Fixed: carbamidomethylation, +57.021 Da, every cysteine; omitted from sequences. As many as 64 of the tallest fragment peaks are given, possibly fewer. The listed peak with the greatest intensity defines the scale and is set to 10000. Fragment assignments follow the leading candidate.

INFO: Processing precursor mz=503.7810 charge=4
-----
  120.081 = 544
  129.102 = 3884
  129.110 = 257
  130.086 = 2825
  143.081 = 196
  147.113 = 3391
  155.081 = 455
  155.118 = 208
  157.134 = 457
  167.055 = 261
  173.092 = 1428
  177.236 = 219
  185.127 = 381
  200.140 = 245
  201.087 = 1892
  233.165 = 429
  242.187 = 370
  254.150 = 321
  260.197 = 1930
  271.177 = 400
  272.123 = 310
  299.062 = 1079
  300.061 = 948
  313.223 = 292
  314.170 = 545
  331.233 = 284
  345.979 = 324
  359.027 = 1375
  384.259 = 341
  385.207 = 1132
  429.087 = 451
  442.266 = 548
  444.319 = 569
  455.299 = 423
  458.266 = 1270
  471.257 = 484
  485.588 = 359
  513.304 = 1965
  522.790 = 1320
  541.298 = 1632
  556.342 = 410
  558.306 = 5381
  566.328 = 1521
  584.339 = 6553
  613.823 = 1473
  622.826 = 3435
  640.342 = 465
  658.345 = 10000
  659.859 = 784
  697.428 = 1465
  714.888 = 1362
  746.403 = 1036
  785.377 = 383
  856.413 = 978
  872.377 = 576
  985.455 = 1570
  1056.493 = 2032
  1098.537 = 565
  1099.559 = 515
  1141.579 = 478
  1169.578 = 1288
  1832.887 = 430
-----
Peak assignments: {"147.113": "y(1) +K", "260.197": "y(2) +L", "331.233": "y(3) +A", "444.319": "y(4) +L", "458.266": "y(8)++", "522.790": "y(9)++ +E", "558.306": "y(10)++ +A", "622.826": "y(11)++ +E", "658.345": "y(12)++ +A", "714.888": "y(13)++ +I", "200.140": "b(2) +AK", "313.223": "b(3) +L", "442.266": "b(4) +E", "513.304": "b(5) +A", "584.339": "b(6) +A", "697.428": "b(7) +I", "613.823": "b(12)++", "129.102": "y(1)-H2O", "130.086": "y(1)-NH3", "242.187": "y(2)-H2O", "566.328": "b(6)-H2O", "556.342": "a(6)", "143.081": "AA internal", "157.134": "AI-CO internal", "173.092": "EA-CO internal", "185.127": "AI internal", "201.087": "EA internal", "272.123": "EAA internal", "314.170": "LEA internal", "385.207": "LEAA internal"}
Candidate: AKLEAAIAEAEERGELALK (0.99)
Modified residues: none; Monoisotopic mass: 2011.0950 Da; Error: -0.0 ppm; Bond coverage: 15 of 18; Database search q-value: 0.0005; From protein: Keratin, type II cytoskeletal 7 (KRT7, P08729); Protein positions: 330-348; Precursor neutral mass: 2011.095 Da

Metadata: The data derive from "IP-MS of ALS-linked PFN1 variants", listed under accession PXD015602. The biological material was derived from Homo sapiens. Conditions of this sample: extract: immunoprecipitation of PFN1; genotype: wild-type PFN1. Digestion: trypsin. MS instrument: Q Exactive | fragmentation: HCD.